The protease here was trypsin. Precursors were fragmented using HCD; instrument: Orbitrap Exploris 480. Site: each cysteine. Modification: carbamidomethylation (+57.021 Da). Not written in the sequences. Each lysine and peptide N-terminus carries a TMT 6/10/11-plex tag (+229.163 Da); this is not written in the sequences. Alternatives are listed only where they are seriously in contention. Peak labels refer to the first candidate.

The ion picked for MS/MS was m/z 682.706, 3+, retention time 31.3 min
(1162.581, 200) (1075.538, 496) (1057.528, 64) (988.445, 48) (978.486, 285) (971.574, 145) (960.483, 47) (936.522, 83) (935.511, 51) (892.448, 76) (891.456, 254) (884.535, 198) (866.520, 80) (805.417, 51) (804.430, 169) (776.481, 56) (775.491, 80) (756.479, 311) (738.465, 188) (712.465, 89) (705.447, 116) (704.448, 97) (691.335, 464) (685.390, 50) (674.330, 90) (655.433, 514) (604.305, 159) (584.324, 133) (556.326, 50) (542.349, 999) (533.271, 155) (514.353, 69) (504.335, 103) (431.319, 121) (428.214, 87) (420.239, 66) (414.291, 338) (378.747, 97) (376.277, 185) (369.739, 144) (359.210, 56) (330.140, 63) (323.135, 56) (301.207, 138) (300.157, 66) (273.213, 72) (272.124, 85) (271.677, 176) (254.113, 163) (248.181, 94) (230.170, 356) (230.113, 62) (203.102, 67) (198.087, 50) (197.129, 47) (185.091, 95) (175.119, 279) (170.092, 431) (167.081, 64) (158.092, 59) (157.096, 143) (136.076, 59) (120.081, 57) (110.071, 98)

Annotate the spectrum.
175.119  y1 +R
533.271  y5
604.305  y6 +A
691.335  y7 +S
804.430  y8 +L
891.456  y9 +S
978.486  y10 +S
1075.538  y11 +P
1162.581  y12 +S
301.207  b1 +A
414.291  b2 +I
542.349  b3 +Q
655.433  b4 +L
756.479  b5 +T
884.535  b6 +Q
971.574  b7 +S
158.092  y1-NH3
330.140  y3-NH3
960.483  y10-H2O
1057.528  y11-H2O
738.465  b5-H2O
866.520  b6-H2O
273.213  a1
514.353  a3
157.096  internal VG
167.081  internal SP-H2O
185.091  internal SP
230.113  internal TQ
254.113  internal SPS-H2O
272.124  internal SPS
230.170  intact tag

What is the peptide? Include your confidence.
1. AIQLTQSPSSLSASVGDR (very high, 99%)

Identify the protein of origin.
Immunoglobulin kappa variable 1D-13 (IGKV1D-13, A0A0B4J2D9), residues 23 to 40.